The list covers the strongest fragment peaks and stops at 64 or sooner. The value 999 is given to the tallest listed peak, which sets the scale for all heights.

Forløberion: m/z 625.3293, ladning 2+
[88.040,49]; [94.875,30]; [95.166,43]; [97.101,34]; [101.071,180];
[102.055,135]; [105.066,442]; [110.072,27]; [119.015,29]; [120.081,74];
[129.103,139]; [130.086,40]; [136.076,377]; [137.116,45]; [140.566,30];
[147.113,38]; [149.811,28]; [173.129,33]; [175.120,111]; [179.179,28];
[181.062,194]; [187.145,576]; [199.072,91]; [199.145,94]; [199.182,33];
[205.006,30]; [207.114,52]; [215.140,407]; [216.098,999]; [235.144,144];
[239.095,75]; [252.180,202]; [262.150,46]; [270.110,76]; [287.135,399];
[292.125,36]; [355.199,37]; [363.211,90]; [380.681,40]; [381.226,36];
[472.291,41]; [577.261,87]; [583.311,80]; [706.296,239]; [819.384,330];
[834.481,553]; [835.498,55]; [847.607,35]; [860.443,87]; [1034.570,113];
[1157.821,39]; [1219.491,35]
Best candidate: SQAEPSGIVEPK[+8.0142]
Reliability: uncertain
Neutral mass: 1248.644 Da
Matched peaks: 101.071: Imm-Q | 102.055: Imm-E | 137.116: y1-H2O | 199.072: b2-NH3 | 216.098: b2 | 252.180: y2 | 270.110: b3-NH3 | 287.135: b3 | 355.199: internal-PSGI | 363.211: y3-H2O | 381.226: y3 | 583.311: internal-PSGIVE | 834.481: y8 | 1034.570: y10

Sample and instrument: For digestion, trypsin was used. Source instrument: Q Exactive Plus. Fragments with a clear isotope pattern were recalculated as singly charged ions.